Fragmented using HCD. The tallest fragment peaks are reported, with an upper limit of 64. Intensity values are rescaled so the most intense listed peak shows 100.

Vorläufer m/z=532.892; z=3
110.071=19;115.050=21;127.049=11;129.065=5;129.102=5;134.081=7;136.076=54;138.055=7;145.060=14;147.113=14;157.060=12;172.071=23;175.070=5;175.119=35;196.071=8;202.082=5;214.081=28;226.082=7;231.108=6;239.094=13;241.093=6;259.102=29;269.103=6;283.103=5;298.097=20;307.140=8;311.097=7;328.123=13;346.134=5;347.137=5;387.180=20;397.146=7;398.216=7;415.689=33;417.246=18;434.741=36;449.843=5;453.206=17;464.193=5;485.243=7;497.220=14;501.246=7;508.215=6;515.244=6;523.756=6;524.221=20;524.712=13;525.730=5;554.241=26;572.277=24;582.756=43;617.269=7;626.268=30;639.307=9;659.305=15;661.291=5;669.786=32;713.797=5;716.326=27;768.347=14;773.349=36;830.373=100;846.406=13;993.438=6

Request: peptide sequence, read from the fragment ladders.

The 3+ precursor ion, m/z 532.892, has neutral mass 1595.654 Da.

From a start of water plus a proton (19.018), the y ions read from the C-terminal end:
y1 147.113: +128.095 = K
y? 398.216: +251.103 = a gap that could be H + N
y? 485.243: +87.027 = S
y? 572.277: +87.034 = S
y? 659.305: +87.028 = S
y? 716.326: +57.021 = G
y? 773.349: +57.023 = G
y? 830.373: +57.024 = G
y? 993.438: +163.065 = Y
Interval from the last y ion to the full peptide (MH+): 603.22 = residues not identified by this step

b ions read from the N-terminal end; the starting point is a proton (1.007):
b? 115.050: +114.043 = possibly N, or G + G
b? 172.071: +57.021 = G
b? 259.102: +87.031 = S
b? 346.134: +87.032 = S

The complement of y 993.438 lies 258.10 from b 346.134: possibly E + E

Partial sequence: (114.043 Da)GSS(258.10 Da)YGGGSSS(251.103 Da)K.

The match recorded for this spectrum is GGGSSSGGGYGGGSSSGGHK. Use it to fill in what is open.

114.043 = GG (calculated 114.043)
258.10 = SGGG (calculated 258.096)
251.103 = GGH (calculated 251.102)
Total: 1595.656 Da calculated, 1595.654 Da from the precursor.

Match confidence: high
Annotation: 830.373 y10 | 136.076 imm. Y | 582.756 y14++ | 773.349 y9 | 415.689 y10++ | 669.786 y16++ | 626.268 y15++ | 259.102 b4 | 716.326 y8 | 554.241 y13++ | 572.277 y6 | 172.071 b3 | 115.050 b2 | 387.180 y9++ | 110.071 imm. H | 659.305 y7 | 497.220 y11++ | 147.113 y1 | 145.060 internal GS | 328.123 b5-H2O | 157.060 internal SS-H2O | 127.049 internal GS-H2O | 398.216 y4 | 617.269 y15-H2O++ | 485.243 y5 | 993.438 y11 | 241.093 b4-H2O | 231.108 a4 | 129.102 y1-H2O | 346.134 b5 | 175.070 internal SS | 525.730 y12++ | 202.082 internal GGS